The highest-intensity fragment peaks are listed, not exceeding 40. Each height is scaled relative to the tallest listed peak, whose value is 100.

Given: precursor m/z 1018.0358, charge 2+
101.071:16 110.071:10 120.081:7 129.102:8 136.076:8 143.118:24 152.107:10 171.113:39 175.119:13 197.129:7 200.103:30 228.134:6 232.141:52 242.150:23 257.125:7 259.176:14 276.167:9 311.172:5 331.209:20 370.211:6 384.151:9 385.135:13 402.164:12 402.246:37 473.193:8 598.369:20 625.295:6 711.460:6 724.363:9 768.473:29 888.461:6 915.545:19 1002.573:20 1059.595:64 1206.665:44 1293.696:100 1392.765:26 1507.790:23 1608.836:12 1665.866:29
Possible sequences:
1. GLAQGTDVSFGSFGLK[+68.0262]AVGR - high
Modified residues: crotonylation on K16 | Elemental formula: C91H143N25O28 | Calculated monoisotopic mass: 2034.0534 Da | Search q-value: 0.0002 | Source protein: Large ribosomal subunit protein uL16 (rplP, P0ADY9) | Residues whose order the peaks leave open: G1-L2, G14-L15
Fragment ions: 175.119 is y1, 232.141 is y2, 331.209 is y3, 402.246 is y4, 598.369 is y5, 768.473 is y7, 915.545 is y8, 1002.573 is y9, 1059.595 is y10, 1206.665 is y11, 1293.696 is y12, 1392.765 is y13, 1507.790 is y14, 1608.836 is y15, 1665.866 is y16, 171.113 is b2, 242.150 is b3, 370.211 is b4, 888.461 is y17-H2O(2+), 625.295 is b7-H2O, 724.363 is b8-H2O, 143.118 is a2, 200.103 is int AQ, 228.134 is int AVG, 257.125 is int AQG, 402.164 is int QGTD, 101.071 is Imm-Q, 120.081 is Imm-F

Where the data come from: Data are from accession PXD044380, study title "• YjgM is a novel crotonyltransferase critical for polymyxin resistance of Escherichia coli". Sample origin: Escherichia coli. Experimental condition: material: whole-cell protein; genotype: wild type; extract: crotonyl-lysine peptide enrichment. Cleavage enzyme: trypsin. Run on Q Exactive, fragmented with HCD.